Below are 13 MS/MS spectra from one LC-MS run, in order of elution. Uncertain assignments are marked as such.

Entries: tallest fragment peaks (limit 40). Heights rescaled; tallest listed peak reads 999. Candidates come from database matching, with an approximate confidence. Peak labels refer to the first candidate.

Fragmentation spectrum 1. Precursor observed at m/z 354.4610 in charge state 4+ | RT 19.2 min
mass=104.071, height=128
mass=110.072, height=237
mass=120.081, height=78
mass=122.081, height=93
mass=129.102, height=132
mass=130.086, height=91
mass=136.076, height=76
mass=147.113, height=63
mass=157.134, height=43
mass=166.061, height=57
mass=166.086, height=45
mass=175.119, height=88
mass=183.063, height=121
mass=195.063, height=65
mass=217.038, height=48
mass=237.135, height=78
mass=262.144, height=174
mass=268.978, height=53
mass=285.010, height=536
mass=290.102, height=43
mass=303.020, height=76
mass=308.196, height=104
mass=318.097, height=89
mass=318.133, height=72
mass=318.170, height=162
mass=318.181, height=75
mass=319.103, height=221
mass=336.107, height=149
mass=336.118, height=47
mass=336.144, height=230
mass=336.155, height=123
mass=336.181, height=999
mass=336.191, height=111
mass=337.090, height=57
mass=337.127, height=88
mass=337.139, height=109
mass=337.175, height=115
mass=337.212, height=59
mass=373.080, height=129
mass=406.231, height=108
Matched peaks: -
Sequences that fit: no peptide assigned
Observed mass: 1413.815 Da

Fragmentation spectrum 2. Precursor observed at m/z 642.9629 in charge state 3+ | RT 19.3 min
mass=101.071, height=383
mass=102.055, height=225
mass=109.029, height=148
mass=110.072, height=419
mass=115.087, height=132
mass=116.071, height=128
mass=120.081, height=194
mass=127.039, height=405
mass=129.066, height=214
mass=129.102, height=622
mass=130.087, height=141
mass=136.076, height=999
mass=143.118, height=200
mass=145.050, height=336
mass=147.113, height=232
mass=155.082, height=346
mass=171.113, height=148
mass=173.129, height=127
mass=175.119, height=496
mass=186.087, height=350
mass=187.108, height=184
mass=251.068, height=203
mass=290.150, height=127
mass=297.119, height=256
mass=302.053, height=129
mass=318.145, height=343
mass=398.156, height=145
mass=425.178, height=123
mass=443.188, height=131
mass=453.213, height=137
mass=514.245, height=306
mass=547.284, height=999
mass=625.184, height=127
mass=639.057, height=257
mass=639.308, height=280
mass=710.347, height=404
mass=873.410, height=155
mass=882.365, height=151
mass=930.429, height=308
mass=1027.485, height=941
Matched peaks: 101.071 a1 | 136.076 imm. Y | 155.082 int(PG) | 175.119 y1 | 186.087 b2 | 297.119 b3-NH3 | 318.145 int(PGY) | 425.178 b4-H2O | 443.188 b4 | 514.245 y9++ | 547.284 y5 | 710.347 y6 | 873.410 y7 | 882.365 b9-H2O | 930.429 y8 | 1027.485 y9
Sequences that fit: {"QGQQ[+0.9840]SGQGQPGYYPTSSR": "speculative, 30%", "QGQ[+0.9840]QSGQGQPGYYPTSSR": "speculative, 20%", "Q[+0.9840]GQQSGQGQPGYYPTSSR": "speculative, 15%", "QGQQSGQ[+0.9840]GQPGYYPTSSR": "speculative, 10%"}
The fragments leave the site open.
Observed mass: 1925.867 Da

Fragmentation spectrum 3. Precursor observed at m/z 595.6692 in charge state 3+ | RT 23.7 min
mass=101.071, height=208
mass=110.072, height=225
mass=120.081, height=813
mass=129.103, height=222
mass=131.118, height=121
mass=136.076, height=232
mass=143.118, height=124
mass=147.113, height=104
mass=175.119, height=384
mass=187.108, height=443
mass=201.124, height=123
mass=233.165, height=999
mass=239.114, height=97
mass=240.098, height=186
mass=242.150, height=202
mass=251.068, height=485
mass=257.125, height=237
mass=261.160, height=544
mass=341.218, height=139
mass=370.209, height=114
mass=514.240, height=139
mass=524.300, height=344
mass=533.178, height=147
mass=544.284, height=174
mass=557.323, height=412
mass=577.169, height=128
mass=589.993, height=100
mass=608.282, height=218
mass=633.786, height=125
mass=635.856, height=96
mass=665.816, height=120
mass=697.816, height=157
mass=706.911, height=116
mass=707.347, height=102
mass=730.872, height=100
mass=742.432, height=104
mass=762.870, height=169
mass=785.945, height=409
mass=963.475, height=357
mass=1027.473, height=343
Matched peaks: 101.071 imm. Q | 175.119 y1 | 187.108 a2 | 524.300 y14+++ | 557.323 y15+++ | 589.993 parent-NH3+++ | 635.856 y11++ | 706.911 y12++ | 742.432 y13++ | 785.945 y14++
Sequences that fit: {"DVSAK[+14.0157]C[+57.0215]RPVAVSQVVR": "tentative, 40%"}
Observed mass: 1783.986 Da

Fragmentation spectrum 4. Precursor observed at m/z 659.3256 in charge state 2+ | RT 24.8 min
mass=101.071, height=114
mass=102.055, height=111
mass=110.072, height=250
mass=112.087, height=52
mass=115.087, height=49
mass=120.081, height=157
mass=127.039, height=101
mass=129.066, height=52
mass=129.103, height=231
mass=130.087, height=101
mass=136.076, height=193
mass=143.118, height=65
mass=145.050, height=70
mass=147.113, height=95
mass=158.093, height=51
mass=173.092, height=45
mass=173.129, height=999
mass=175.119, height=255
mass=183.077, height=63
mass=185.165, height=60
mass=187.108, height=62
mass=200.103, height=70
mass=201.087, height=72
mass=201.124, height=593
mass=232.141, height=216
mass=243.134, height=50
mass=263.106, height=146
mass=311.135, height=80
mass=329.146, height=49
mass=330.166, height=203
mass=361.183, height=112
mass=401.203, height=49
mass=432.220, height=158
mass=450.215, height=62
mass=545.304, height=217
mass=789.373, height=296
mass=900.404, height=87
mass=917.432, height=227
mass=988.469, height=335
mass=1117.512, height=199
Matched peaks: 101.071 imm. Q | 102.055 imm. E | 112.087 imm. R-NH3 | 158.093 y1-NH3 | 173.092 int(EA-CO) | 173.129 a2 | 175.119 y1 | 183.077 int(EA-H2O) | 200.103 int(AQ) | 201.087 int(EA) | 201.124 b2 | 232.141 y2 | 243.134 int(LE) | 311.135 int(EAQ-H2O) | 329.146 int(EAQ) | 330.166 b3 | 361.183 y3 | 401.203 b4 | 432.220 y4 | 450.215 y8-H2O++ | 545.304 y5 | 789.373 y7 | 900.404 y8-NH3 | 917.432 y8 | 988.469 y9 | 1117.512 y10
Sequences that fit: {"SLEAQQ[+0.9840]N[+0.9840]LAEGR": "firm, 99%"}
Precursor error: +12.0 ppm; Explained intensity: 74%; Observed mass: 1316.637 Da

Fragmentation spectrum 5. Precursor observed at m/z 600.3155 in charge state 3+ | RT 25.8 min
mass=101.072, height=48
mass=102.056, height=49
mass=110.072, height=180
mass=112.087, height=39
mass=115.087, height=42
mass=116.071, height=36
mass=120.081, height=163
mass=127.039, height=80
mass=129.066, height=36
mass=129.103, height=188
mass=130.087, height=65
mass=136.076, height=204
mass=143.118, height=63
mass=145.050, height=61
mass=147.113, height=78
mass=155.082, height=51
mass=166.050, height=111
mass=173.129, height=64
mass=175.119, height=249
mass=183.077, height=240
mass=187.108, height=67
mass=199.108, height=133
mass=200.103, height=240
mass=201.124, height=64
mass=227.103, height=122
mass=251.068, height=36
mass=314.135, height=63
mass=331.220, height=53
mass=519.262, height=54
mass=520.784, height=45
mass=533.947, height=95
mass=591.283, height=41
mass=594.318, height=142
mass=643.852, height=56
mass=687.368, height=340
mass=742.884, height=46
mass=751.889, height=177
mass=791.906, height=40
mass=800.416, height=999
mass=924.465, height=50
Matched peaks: 101.072 imm. Q | 102.056 imm. E | 112.087 imm. R-NH3 | 120.081 imm. F | 129.066 int(AG) | 155.082 int(GP) | 175.119 y1 | 183.077 b2-NH3 | 187.108 int(SV) | 199.108 int(PE-CO) | 200.103 b2 | 227.103 int(PE) | 314.135 int(PES) | 331.220 y2 | 520.784 y9++ | 533.947 y14+++ | 594.318 y10++ | 643.852 y11++ | 687.368 y12++ | 742.884 y13-H2O++ | 751.889 y13++ | 791.906 y14-NH3++ | 800.416 y14++ | 924.465 y8-NH3
Sequences that fit: {"AQPESVFVAGPQQQ[+0.9840]RR": "tentative, 40%", "AQPESVFVAGPQ[+0.9840]QQRR": "speculative, 30%", "AQPESVFVAGPQQ[+0.9840]QRR": "speculative, 30%"}
The fragments leave the site open.
Observed mass: 1797.925 Da

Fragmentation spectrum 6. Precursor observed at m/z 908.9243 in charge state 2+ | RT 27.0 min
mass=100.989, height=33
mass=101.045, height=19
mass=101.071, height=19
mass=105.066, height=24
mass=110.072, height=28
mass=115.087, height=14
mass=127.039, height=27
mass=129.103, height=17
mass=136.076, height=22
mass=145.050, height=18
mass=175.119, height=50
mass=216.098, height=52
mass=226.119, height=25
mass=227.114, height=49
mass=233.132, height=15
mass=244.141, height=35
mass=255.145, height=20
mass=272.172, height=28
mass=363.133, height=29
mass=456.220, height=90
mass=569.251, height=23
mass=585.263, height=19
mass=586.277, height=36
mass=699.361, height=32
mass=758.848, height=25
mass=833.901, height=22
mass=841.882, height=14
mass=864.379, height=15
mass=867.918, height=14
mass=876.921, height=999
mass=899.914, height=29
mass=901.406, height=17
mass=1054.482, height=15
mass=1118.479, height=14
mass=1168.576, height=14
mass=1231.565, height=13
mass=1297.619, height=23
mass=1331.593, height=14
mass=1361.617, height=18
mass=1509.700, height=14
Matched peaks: 175.119 y1 | 227.114 b2-NH3 | 244.141 b2 | 255.145 y2-NH3 | 272.172 y2 | 456.220 b4 | 569.251 y5-NH3 | 585.263 b5 | 586.277 y5 | 699.361 y6 | 876.921 parent-CH4SO++ | 899.914 parent-H2O++ | 1054.482 b10-CH4SO | 1118.479 b10 | 1168.576 y11-CH4SO | 1231.565 b11 | 1297.619 y12-CH4SO | 1361.617 y12 | 1509.700 y14-CH4SO
Sequences that fit: {"SRPDQ[+0.9840]SGLM[+15.9949]ELPGC[+57.0215]PR": "good, 90%"}
Precursor error: +5.3 ppm; Explained intensity: 77%; Observed mass: 1815.834 Da

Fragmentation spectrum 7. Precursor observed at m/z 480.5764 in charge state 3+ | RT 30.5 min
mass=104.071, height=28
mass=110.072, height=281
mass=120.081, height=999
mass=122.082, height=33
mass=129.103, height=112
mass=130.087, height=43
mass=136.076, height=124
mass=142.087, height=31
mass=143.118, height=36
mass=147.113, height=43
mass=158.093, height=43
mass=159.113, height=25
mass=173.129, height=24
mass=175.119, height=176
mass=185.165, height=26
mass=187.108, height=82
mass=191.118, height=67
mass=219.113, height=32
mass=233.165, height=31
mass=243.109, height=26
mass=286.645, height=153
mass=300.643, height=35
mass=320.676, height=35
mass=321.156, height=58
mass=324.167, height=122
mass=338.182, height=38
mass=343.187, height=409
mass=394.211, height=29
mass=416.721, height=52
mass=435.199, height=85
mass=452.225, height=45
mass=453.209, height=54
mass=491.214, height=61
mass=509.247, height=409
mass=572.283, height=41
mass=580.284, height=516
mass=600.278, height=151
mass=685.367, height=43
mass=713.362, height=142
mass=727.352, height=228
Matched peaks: 110.072 imm. H | 120.081 imm. F | 136.076 imm. Y | 158.093 y1-NH3 | 175.119 y1 | 191.118 int(FA-CO) | 219.113 int(FA) | 243.109 int(AGN) | 300.643 b4++ | 321.156 y2-NH3 | 324.167 b2 | 338.182 y2 | 435.199 b3-H2O | 452.225 y3 | 453.209 b3 | 509.247 y4 | 572.283 a4 | 580.284 y5 | 600.278 b4 | 685.367 a5 | 713.362 b5 | 727.352 y6
Sequences that fit: {"HK[+58.0055]EFLFAGNYR": "fair, 75%"}
Observed mass: 1438.707 Da

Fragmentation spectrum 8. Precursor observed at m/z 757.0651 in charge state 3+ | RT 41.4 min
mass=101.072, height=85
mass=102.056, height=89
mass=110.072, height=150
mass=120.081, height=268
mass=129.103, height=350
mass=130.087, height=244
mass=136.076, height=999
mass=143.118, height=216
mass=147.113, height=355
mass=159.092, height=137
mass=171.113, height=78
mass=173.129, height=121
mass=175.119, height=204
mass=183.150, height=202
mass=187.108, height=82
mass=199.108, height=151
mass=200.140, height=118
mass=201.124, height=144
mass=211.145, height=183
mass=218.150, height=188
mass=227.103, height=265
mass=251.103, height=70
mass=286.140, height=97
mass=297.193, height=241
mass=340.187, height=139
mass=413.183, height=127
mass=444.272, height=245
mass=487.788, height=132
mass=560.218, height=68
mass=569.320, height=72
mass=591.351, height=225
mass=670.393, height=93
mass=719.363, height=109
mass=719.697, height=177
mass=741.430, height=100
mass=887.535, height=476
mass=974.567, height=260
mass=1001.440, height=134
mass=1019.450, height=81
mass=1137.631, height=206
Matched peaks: 102.056 imm. E | 129.103 y1-H2O | 130.087 y1-NH3 | 136.076 imm. Y | 147.113 y1 | 159.092 imm. W | 183.150 a2 | 199.108 int(PE-CO) | 200.140 y2-H2O | 201.124 y2-NH3 | 211.145 b2 | 218.150 y2 | 227.103 int(PE) | 251.103 int(YS) | 297.193 int(PGK[+14.0157]) | 340.187 b3 | 413.183 int(PEW) | 444.272 y8++ | 487.788 y9++ | 560.218 int(PEWM[+15.9949]) | 569.320 y10++ | 591.351 y5 | 670.393 int(PGK[+14.0157]PYL) | 719.363 y19+++ | 719.697 y19+++ 13C | 887.535 y8 | 974.567 y9 | 1001.440 b9-H2O | 1019.450 b9 | 1137.631 y10
Sequences that fit: {"LPEWM[+15.9949]TSASIYSPGK[+14.0157]PYLAK": "tentative, 40%"}
Observed mass: 2268.173 Da

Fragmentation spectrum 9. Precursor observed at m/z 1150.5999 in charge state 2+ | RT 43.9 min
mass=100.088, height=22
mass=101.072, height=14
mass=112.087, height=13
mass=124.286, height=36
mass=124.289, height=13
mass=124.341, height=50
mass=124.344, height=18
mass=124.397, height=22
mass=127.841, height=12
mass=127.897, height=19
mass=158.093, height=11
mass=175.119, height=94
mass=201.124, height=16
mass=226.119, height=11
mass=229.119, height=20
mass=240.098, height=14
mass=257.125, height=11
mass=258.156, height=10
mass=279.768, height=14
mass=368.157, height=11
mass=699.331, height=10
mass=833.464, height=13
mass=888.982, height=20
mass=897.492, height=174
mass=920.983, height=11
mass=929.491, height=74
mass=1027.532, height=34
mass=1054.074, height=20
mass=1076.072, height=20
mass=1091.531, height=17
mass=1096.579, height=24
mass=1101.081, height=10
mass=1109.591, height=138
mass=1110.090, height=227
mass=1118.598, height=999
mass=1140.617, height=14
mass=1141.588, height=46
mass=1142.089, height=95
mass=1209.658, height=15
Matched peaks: 101.072 imm. Q | 112.087 imm. R-NH3 | 158.093 y1-NH3 | 175.119 y1 | 201.124 a2 | 229.119 b2 | 258.156 y2-CH4SO | 699.331 b6 | 897.492 y16-CH4SO++ | 920.983 y16-NH3++ | 929.491 y16++ | 1027.532 y18-H2O++ | 1091.531 y9 | 1096.579 b10 | 1118.598 parent-CH4SO++ | 1140.617 y10-CH4SO | 1141.588 parent-H2O++ | 1142.089 parent-NH3++ | 1209.658 b11
Sequences that fit: {"Q[+0.9840]VVDQQLAGRLPWSTGLQM[+15.9949]R": "fair, 75%", "Q[+0.9840]VVDQQLAGRLP[+15.9949]WSTGLQMR": "speculative, 5%"}
The fragments leave the site open.
Observed mass: 2299.185 Da

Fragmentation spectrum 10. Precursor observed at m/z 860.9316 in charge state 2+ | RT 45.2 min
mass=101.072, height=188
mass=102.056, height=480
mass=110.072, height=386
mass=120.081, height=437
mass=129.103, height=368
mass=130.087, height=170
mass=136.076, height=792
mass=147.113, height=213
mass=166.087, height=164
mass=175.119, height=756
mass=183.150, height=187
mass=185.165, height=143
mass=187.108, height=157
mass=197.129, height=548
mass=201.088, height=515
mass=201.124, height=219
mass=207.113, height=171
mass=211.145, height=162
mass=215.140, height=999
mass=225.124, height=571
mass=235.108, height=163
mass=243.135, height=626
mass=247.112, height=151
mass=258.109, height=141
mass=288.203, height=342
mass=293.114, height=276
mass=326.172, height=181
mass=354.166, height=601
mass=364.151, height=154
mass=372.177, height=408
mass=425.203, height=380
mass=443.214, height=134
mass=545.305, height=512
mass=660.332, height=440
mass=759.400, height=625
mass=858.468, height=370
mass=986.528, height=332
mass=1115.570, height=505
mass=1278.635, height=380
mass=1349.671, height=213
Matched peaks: 101.072 imm. Q | 102.056 a1 | 136.076 imm. Y | 175.119 y1 | 201.088 int(EA) | 207.113 int(AY-CO) | 215.140 a2 | 225.124 b2-H2O | 235.108 int(AY) | 243.135 b2 | 258.109 int(Q[+0.9840]Q) | 288.203 y2 | 293.114 int(YQ[+0.9840]) | 354.166 b3-H2O | 364.151 int(EAY) | 372.177 b3 | 425.203 b4-H2O | 443.214 b4 | 545.305 y4 | 660.332 y5 | 759.400 y6 | 858.468 y7 | 986.528 y8 | 1115.570 y9 | 1278.635 y10 | 1349.671 y11
Sequences that fit: {"ELEAYQ[+0.9840]QVVDQQ[+0.9840]LR": "tentative, 60%", "ELEAYQ[+0.9840]QVVDQ[+0.9840]QLR": "tentative, 40%"}
The fragments leave the site open.
Observed mass: 1719.849 Da

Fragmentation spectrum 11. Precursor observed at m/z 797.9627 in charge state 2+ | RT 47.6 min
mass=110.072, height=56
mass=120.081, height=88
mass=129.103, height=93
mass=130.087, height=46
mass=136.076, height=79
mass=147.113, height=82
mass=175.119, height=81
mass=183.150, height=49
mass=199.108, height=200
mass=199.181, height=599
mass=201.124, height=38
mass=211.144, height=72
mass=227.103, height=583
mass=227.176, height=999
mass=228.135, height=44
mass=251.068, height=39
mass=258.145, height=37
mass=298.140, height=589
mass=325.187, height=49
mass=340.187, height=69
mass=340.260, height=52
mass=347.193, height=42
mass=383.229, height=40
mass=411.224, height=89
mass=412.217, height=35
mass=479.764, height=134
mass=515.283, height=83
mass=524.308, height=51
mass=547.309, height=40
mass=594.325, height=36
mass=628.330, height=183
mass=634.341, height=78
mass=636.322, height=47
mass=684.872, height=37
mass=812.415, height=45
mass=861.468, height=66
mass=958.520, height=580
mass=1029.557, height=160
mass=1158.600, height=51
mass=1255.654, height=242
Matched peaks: 129.103 y1-H2O | 130.087 y1-NH3 | 147.113 y1 | 183.150 int(LP-CO) | 199.108 int(PE-CO) | 199.181 a2 | 201.124 int(LS) | 211.144 int(LP) | 227.103 int(PE) | 227.176 b2 | 228.135 int(GGL) | 258.145 y2-H2O | 298.140 int(PEA) | 325.187 int(PGGL) | 340.187 int(LPE) | 340.260 b3 | 347.193 y3 | 411.224 int(LPEA) | 412.217 int(PGGLS) | 479.764 y10++ | 515.283 y11++ | 547.309 y5 | 628.330 y13++ | 634.341 y6 | 684.872 y14++ | 861.468 y9 | 958.520 y10 | 1029.557 y11 | 1158.600 y12 | 1255.654 y13
Sequences that fit: {"ILLPEAPGGLSSLAEK": "firm, 99%"}
Precursor error: +8.2 ppm; Explained intensity: 91%; Observed mass: 1593.911 Da

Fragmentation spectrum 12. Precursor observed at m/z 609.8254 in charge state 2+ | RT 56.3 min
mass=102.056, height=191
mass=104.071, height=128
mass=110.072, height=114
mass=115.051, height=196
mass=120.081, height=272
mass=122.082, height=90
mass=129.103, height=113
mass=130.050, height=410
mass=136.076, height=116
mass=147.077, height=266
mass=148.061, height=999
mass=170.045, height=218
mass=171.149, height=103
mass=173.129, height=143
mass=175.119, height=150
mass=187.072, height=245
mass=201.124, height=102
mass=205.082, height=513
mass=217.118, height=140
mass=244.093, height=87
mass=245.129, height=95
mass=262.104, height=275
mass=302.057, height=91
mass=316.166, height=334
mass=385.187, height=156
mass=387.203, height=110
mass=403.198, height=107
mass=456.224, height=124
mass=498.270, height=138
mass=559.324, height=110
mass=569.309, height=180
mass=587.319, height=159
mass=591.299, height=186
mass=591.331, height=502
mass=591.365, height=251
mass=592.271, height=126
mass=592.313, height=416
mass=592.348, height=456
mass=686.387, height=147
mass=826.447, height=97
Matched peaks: 120.081 imm. F | 130.050 y1-H2O | 148.061 y1 | 187.072 y2-H2O | 205.082 y2 | 244.093 y3-H2O | 262.104 y3 | 316.166 b3 | 387.203 b4 | 403.198 int(PFAS) | 456.224 b5-H2O | 559.324 a6 | 569.309 b6-H2O | 587.319 b6 | 686.387 b7 | 826.447 b9-H2O
Sequences that fit: {"APFASIVASIGGQ[+0.9840]": "firm, 99%"}
Precursor error: +5.8 ppm; Explained intensity: 48%; Observed mass: 1217.636 Da

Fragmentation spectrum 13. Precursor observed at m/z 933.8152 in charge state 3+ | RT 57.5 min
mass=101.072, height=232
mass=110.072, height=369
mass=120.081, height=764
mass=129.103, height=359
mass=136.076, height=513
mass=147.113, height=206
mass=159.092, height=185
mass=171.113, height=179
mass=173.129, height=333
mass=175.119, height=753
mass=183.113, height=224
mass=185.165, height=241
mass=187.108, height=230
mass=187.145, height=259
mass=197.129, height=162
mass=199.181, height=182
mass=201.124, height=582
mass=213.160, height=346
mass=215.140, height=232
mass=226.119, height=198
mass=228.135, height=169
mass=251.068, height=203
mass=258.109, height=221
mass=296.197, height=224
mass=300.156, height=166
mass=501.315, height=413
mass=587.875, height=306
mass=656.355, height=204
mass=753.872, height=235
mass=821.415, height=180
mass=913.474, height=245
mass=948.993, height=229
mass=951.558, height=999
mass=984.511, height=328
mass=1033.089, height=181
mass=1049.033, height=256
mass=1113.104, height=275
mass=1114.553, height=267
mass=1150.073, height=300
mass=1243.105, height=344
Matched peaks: 171.113 int(IG) | 173.129 a2 | 175.119 y1 | 183.113 b2-H2O | 187.145 int(TI-CO) | 197.129 int(TI-H2O) | 201.124 b2 | 215.140 int(TI) | 258.109 int(GEA) | 296.197 b3-H2O | 300.156 int(IGE) | 501.315 y5 | 656.355 y12++ | 821.415 y16++ | 913.474 y18++ | 948.993 y19++ | 984.511 y20++ | 1049.033 y21++ | 1114.553 y22++ | 1150.073 y23++ | 1243.105 y25++
Sequences that fit: {"VTIGEAMEAAALSAGDRPLEEADAAAIR via the M+1 peak": "good, 90%"}
Explained intensity: 50%; Observed mass: 2798.424 Da (M+1 peak)

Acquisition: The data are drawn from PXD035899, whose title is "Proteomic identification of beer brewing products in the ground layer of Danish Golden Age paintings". Palaeoproteomic analysis of the ground layer of canvas paintings from the Danish Golden Age, to identify the protein-based materials used. Samples from ten paintings were digested and measured by LC-MS/MS alongside laboratory blanks, and the data were also processed with a metabolomics workflow. Experimental condition: material: painting ground layer (canvas). The protease used was trypsin. Peptides were fragmented with HCD and the spectra were recorded on Q Exactive HF.